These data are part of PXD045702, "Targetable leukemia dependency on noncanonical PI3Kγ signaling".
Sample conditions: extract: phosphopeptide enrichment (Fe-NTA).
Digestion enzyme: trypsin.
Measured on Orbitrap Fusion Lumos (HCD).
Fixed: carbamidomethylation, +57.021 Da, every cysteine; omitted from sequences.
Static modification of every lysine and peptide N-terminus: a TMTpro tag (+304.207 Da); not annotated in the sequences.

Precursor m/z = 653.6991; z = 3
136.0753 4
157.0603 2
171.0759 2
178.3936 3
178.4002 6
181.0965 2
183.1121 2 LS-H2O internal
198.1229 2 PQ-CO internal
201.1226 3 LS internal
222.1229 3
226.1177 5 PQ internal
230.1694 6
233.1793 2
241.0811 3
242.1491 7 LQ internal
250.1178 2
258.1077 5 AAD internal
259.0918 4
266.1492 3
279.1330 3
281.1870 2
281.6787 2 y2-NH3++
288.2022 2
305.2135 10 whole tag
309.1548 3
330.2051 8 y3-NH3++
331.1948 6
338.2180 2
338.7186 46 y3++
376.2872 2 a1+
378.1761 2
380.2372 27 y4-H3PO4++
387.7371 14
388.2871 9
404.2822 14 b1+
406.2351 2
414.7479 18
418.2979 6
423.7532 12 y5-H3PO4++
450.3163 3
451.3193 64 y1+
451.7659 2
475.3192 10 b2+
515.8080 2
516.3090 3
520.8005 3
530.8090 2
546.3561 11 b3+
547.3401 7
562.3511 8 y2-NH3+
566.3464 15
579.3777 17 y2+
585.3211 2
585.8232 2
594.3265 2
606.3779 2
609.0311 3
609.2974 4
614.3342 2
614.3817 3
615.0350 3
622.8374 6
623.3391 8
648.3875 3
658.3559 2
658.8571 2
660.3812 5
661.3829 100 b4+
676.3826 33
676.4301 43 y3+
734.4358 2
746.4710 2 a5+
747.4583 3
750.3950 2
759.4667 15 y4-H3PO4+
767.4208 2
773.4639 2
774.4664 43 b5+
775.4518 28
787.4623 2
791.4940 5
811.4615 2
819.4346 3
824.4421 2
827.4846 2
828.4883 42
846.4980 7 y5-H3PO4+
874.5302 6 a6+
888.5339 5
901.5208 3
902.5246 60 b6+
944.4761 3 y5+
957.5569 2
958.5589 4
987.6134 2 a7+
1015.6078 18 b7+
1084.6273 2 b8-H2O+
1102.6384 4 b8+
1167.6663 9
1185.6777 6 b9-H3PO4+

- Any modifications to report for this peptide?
  Yes - phosphorylation on T9.

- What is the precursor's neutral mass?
  1958.075 Da, the result of (m/z minus 1.00728) times 3.

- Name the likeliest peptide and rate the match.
  VAADLQLST[+79.9663]PQK
Certainty: 0.99

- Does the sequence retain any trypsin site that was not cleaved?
  None.

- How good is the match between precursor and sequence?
  With a calculated m/z of 653.6984, the error comes to +1.0 ppm.

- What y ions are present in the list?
  y1, y2, y3 and y5.

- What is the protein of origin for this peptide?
  Zinc finger protein 644 (ZNF644, Q9H582), residues 157 to 168.